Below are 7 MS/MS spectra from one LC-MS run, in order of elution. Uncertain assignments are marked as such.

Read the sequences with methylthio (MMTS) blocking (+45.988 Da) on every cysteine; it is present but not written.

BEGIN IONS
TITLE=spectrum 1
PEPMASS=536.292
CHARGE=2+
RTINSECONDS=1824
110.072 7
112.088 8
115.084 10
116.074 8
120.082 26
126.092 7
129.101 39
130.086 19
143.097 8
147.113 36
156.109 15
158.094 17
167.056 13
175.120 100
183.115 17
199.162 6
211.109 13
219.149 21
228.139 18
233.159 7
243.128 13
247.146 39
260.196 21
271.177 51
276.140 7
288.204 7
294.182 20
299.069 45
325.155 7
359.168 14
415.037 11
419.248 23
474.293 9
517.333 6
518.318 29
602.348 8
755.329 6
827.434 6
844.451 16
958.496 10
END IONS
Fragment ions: y1-H2O = 129.101; y1-NH3 = 130.086; y1 = 147.113; b2-NH3 = 211.109; y2 = 260.196; b3-NH3 = 325.155; y4 = 474.293; y5 = 602.348; y7-NH3 = 827.434; y7 = 844.451; y8 = 958.496
Best match: LNNQQDVLK [0.99]
Modified residues: none; Monoisotopic mass: 1070.5720 Da; Matched intensity: 25%; Backbone bonds with an ion: 6 of 8; Organism: Solanum tuberosum

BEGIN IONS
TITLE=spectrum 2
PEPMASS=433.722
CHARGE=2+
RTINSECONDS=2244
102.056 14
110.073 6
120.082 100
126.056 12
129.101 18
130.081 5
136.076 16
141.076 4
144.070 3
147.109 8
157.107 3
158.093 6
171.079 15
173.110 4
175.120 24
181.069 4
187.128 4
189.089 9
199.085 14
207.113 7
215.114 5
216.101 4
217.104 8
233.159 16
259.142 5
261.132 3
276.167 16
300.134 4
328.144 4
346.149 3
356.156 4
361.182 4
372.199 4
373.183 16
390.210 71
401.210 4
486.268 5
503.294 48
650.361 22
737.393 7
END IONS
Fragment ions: a1 = 102.056; F immonium = 120.082; y1-H2O = 157.107; y1-NH3 = 158.093; y1 = 175.120; a2 = 189.089; y2-NH3 = 259.142; y2 = 276.167; y3-H2O = 372.199; y3-NH3 = 373.183; y3 = 390.210; y4-NH3 = 486.268; y4 = 503.294; y5 = 650.361; y6 = 737.393
Best match: ESFINTR [0.99]
Modified residues: none; Monoisotopic mass: 865.4294 Da; Matched intensity: 66%; Backbone bonds with an ion: 6 of 6

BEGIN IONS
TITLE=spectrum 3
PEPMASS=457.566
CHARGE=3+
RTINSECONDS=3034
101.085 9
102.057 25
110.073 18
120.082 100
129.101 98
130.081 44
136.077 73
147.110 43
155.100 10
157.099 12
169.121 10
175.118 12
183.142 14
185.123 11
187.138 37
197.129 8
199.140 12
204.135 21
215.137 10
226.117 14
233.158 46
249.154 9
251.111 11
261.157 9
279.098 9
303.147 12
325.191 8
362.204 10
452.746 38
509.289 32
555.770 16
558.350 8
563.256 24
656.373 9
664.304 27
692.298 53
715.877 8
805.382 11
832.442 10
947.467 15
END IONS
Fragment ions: F immonium = 120.082; y1-H2O = 129.101; Y immonium = 136.077; y1 = 147.110; b2 = 261.157; y9++ = 555.770; y7 = 832.442; y8 = 947.467
Best match: FIYDEDKALEK [0.90]
Modified residues: none; Monoisotopic mass: 1369.6765 Da; Matched intensity: 39%; Backbone bonds with an ion: 4 of 10

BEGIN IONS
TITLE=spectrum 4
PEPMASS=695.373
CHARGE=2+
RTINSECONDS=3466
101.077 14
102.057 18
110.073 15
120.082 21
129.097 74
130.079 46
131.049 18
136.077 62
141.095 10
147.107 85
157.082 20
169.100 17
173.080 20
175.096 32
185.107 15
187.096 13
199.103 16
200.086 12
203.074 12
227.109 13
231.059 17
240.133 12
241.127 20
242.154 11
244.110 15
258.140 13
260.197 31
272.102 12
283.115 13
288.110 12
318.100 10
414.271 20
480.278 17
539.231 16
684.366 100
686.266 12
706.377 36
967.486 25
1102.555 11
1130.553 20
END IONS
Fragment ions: Y immonium = 136.077; b2-NH3 = 241.127; y2 = 260.197; y4 = 480.278; b6 = 684.366; y6 = 706.377; b9 = 967.486; a10 = 1102.555; b10 = 1130.553
Best match: TRIPTDPEGYIK [0.90]
Modified residues: none; Monoisotopic mass: 1388.7300 Da; Matched intensity: 34%; Backbone bonds with an ion: 4 of 11

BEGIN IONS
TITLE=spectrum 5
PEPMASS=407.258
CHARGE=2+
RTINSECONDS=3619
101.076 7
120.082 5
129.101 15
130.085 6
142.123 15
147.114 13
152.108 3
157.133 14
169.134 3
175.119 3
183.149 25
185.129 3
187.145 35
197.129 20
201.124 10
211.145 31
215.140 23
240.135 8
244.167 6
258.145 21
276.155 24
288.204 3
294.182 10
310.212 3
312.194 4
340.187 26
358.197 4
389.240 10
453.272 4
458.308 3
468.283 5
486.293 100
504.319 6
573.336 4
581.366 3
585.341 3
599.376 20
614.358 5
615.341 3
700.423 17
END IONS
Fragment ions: y1-H2O = 129.101; y1-NH3 = 130.085; y1 = 147.114; int. IP-CO = 183.149; a2 = 187.145; b2-H2O = 197.129; int. IP = 211.145; b2 = 215.140; y2-H2O = 258.145; y2 = 276.155; int. TIP-H2O = 294.182; b3-H2O = 310.212; int. TIP = 312.194; int. PLE = 340.187; y3 = 389.240; int. IPLE = 453.272; y4-H2O = 468.283; y4 = 486.293; y5-H2O = 581.366; y5 = 599.376; y6 = 700.423
Best match: ITIPLEK [0.80]; else LTLPLEK [0.20]
These differ only by I and L, which have the same mass.

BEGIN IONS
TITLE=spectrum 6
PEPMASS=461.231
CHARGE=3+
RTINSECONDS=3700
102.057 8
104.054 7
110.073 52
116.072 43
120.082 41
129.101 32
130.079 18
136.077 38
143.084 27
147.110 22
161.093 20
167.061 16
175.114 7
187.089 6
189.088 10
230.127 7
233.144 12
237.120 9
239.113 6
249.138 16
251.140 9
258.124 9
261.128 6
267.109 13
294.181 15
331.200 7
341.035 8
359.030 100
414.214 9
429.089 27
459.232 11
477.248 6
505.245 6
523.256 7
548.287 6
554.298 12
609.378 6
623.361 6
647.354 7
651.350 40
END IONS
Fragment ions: H immonium = 110.073; F immonium = 120.082; y1-H2O = 129.101; Y immonium = 136.077; y1 = 147.110; a2 = 161.093; b2 = 189.088; y2 = 294.181; int. YIH = 414.214; y7++ = 459.232; int. IHEP = 477.248; int. PPYF = 505.245; y4 = 554.298; y5 = 651.350
Best match: STYIHEPPYFK [0.99]
Modified residues: none; Monoisotopic mass: 1380.6714 Da; Matched intensity: 44%; Backbone bonds with an ion: 6 of 10

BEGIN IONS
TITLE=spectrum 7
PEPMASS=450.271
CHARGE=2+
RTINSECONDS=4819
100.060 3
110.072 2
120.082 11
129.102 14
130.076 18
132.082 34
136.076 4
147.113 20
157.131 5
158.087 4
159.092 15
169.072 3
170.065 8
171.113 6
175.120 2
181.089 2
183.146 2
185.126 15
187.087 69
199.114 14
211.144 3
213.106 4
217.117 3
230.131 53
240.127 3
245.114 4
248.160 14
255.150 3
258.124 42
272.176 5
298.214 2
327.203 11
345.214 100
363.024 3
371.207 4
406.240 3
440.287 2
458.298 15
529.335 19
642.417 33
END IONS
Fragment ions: y1-H2O = 129.102; y1 = 147.113; W immonium = 159.092; int. LP = 211.144; a2 = 230.131; y2 = 248.160; b2 = 258.124; int. LAL = 298.214; y3-H2O = 327.203; y3 = 345.214; b3 = 371.207; y7-NH3++ = 406.240; y4-H2O = 440.287; y4 = 458.298; y5 = 529.335; y6 = 642.417
Best match: AWLALPTK [0.99]
Modified residues: none; Monoisotopic mass: 898.5276 Da; Matched intensity: 60%; Backbone bonds with an ion: 6 of 7

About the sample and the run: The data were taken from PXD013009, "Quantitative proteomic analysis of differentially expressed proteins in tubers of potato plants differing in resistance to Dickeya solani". The origin of the sample is Solanum tuberosum. Recorded for this sample: material: tuber tissue. The sample was digested using trypsin. For these measurements the instrument was Q Exactive.